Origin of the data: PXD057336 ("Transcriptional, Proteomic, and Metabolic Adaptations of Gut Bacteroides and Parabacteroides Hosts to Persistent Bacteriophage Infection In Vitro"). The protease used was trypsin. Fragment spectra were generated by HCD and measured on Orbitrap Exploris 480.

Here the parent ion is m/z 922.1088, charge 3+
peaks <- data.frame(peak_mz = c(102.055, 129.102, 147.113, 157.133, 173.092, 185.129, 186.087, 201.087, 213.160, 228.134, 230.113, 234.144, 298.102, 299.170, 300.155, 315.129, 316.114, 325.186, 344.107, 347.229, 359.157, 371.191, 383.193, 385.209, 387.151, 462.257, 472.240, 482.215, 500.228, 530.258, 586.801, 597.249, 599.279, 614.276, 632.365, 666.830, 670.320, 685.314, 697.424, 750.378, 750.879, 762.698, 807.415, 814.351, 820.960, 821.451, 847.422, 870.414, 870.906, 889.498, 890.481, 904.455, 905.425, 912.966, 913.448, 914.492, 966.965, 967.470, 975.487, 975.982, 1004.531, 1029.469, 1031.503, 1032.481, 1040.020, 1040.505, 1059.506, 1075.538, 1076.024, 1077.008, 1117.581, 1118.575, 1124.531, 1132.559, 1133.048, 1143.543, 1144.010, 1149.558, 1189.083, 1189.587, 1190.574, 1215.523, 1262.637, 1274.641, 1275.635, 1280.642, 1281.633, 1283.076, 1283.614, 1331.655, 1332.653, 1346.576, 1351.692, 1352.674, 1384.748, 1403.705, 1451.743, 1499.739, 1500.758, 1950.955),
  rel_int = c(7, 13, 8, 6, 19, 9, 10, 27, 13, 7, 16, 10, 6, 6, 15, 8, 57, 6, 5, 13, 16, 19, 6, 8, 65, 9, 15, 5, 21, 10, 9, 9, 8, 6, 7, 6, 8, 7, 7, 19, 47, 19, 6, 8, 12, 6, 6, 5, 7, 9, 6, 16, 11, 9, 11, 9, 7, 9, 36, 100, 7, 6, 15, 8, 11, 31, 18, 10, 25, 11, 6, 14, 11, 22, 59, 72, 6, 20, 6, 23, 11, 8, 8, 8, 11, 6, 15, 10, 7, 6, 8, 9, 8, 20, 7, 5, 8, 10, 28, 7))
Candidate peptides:
  AEDAINAEPLC[Carbamidomethyl]EVAYNN[Deamidated]KEGIDLSK (0.90)
  AEDAINAEPLC[Carbamidomethyl]EVAYN[Deamidated]NKEGIDLSK (0.05)
Too few site-determining ions to place the modification firmly.
Modifications: carbamidomethylation on C11 and deamidation on N17
Error: +4.9 ppm
Matched intensity: 53%
Backbone bonds with an ion: 19 of 24
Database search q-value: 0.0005
Order not fixed by the main ion series: A1-E2, P9-L10, C11-E12, K18-E19, G20-I21
Annotation, assuming the first: 102.055 = imm. E; 129.102 = y(1)-H2O+; 147.113 = y(1)+; 157.133 = int AI-CO; 173.092 = a(2)+; 185.129 = int AI; 186.087 = int NA; 201.087 = b(2)+; 228.134 = int IN; 234.144 = y(2)+; 298.102 = b(3)-H2O+; 299.170 = int AIN; 300.155 = int DAI; 315.129 = int NAE; 316.114 = b(3)+; 347.229 = y(3)+; 359.157 = a(4)+; 387.151 = b(4)+; 462.257 = y(4)+; 472.240 = a(5)+; 482.215 = b(5)-H2O+; 500.228 = b(5)+; 597.249 = b(6)-NH3+; 614.276 = b(6)+; 632.365 = y(6)+; 670.320 = int PLC[Carbamidomethyl]EVA; 685.314 = b(7)+; 814.351 = b(8)+; 870.906 = y(15)++; 889.498 = y(8)+; 966.965 = y(17)-H2O++; 967.470 = y(17)-NH3++; 975.982 = y(17)++; 1004.531 = y(9)+; 1031.503 = y(18)-H2O++; 1040.505 = y(18)++; 1076.024 = y(19)++; 1118.575 = y(10)+; 1124.531 = y(20)-NH3++; 1133.048 = y(20)++; 1189.587 = y(21)++; 1281.633 = y(11)+; 1352.674 = y(12)+; 1451.743 = y(13)+; 1950.955 = y(17)+